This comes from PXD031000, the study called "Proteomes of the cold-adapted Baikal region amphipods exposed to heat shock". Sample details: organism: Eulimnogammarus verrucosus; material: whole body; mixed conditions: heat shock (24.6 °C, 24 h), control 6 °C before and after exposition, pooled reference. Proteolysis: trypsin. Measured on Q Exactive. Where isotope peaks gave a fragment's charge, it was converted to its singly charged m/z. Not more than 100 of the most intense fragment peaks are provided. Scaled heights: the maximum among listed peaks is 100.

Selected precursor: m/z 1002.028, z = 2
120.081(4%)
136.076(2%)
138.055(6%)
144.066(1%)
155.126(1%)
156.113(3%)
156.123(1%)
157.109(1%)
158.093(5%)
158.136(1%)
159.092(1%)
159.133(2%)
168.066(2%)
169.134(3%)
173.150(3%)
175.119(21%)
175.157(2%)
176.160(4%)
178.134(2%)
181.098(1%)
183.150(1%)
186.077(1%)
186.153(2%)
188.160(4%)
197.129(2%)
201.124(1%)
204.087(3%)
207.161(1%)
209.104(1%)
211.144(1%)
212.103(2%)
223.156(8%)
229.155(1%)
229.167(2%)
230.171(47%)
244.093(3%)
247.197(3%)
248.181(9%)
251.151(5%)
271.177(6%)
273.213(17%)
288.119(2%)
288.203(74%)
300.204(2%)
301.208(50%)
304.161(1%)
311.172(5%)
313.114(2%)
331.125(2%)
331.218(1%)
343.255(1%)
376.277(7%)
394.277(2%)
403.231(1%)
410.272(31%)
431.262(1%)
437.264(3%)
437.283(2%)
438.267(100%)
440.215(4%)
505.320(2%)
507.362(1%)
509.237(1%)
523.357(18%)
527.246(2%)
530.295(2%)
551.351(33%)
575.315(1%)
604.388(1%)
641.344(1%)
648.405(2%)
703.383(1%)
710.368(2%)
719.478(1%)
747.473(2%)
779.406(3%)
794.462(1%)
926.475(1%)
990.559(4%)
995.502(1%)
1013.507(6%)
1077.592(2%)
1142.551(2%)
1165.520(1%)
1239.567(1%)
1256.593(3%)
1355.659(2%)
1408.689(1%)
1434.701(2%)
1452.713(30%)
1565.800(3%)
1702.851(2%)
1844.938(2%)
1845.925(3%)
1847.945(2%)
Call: (tmt)-AHLPVNESFGFTADLR
How sure: almost certain
Mods: a TMT 6/10/11-plex tag on the N-terminus
Formula: C88[13C]4H140N23[15N]O26
Theoretical neutral mass: 2002.0475 Da
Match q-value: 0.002
Observed mass: 2002.041 Da
Stretches of unproven order: T12-A13
Matched peaks: 438.27 b2; 288.20 y2; 301.21 b1; 230.17 cleaved tag; 551.35 b3; 410.27 a2; 1452.71 y13; 175.12 y1; 523.36 a3; 273.21 a1; 223.16 internal HL-CO; 1013.51 y9; 271.18 y2-NH3; 311.17 internal PVN; 251.15 internal HL; 158.09 y1-NH3; 990.56 b7; 120.08 Imm-F; 440.22 internal PVNE; 1565.80 y14; 169.13 internal PV-CO; 244.09 internal NE; 1256.59 y11; 779.41 y7; 747.47 b5; 530.30 b8-H2O^2; 1434.70 y13-H2O; 197.13 internal PV; 1077.59 b8; 527.25 internal PVNES; 313.11 internal NES-H2O; 288.12 internal TAD; 1702.85 y15; 648.41 b4; 1355.66 y12; 1142.55 y10; 331.13 internal NES; 926.48 y8; 641.34 b10^2; 403.23 y3; 157.11 y1-H2O; 995.50 y9-H2O; 1239.57 y11-NH3; 575.32 y5; 719.48 a5; 183.15 internal LP-CO; 211.14 internal LP